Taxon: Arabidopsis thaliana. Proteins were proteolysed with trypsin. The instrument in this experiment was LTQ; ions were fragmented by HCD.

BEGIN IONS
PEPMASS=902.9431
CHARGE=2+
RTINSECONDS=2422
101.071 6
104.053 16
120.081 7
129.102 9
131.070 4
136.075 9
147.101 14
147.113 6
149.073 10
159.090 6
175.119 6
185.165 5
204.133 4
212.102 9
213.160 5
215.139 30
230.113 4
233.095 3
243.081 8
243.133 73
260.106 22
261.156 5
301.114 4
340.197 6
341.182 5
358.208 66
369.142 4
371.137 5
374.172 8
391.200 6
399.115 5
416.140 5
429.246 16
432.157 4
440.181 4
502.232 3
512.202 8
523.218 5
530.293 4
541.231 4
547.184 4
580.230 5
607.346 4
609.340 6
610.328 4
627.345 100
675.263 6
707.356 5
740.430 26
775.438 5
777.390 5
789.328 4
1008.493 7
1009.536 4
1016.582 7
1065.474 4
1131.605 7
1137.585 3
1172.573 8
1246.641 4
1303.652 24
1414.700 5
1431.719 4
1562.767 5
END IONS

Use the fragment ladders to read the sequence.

The precursor ion at m/z 902.9431 carries charge 2+, so its neutral mass is 1803.872 Da.

y ladder as read from the C-terminus, with water plus a proton (19.018) as the base:
y1 147.113: +128.095 = K
y2 261.156: +114.043 = N
y3 358.208: +97.052 = P
y4 429.246: +71.038 = A
y5 530.293: +101.047 = T
y6 627.345: +97.052 = P
y7 740.430: +113.085 = L/I
y9 1016.582: +276.152 = possibly L/I + Y
y10 1131.605: +115.023 = D
y11 1246.641: +115.036 = D
y12 1303.652: +57.011 = G
y13 1431.719: +128.067 = Q
y14 1562.767: +131.048 = M
Interval from the last y ion to the full peptide (MH+): 242.11 = possibly E + L/I, or N + Q

b series, N-terminal residue first, counted from a proton (1.007):
b2 243.133: +242.126 = possibly E + L/I, or K + N
b3 374.172: +131.039 = M
b4 502.232: +128.060 = Q

What the steps support is {242.126}MQGDD{276.152}LPTAPNK; they leave the rest open. L is written for L/I.

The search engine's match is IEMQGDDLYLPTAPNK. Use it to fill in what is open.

IE accounts for the 242.126 gap (calc. 242.127).
LY accounts for the 276.152 gap (calc. 276.147).
The whole peptide comes to 1803.871 Da, against 1803.872 measured.

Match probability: 99%
Assignments:
- 147.113: y1 +K
- 261.156: y2 +N
- 358.208: y3 +P
- 429.246: y4 +A
- 530.293: y5 +T
- 627.345: y6 +P
- 740.430: y7 +L
- 1016.582: y9 +LY
- 1131.605: y10 +D
- 1246.641: y11 +D
- 1303.652: y12 +G
- 1431.719: y13 +Q
- 1562.767: y14 +M
- 243.133: b2 +IE
- 374.172: b3 +M
- 502.232: b4 +Q
- 129.102: y1-18
- 340.197: y3-18
- 341.182: y3-17
- 609.340: y6-18
- 610.328: y6-17
- 1414.700: y13-17
- 707.356: y13-18^2+
- 215.139: a2
- 212.102: internal-PN
- 260.106: internal-MQ
- 301.114: internal-QGD
- 416.140: internal-QGDD
- 432.157: internal-MQGD
- 101.071: immonium Q
- 104.053: immonium M
- 136.075: immonium Y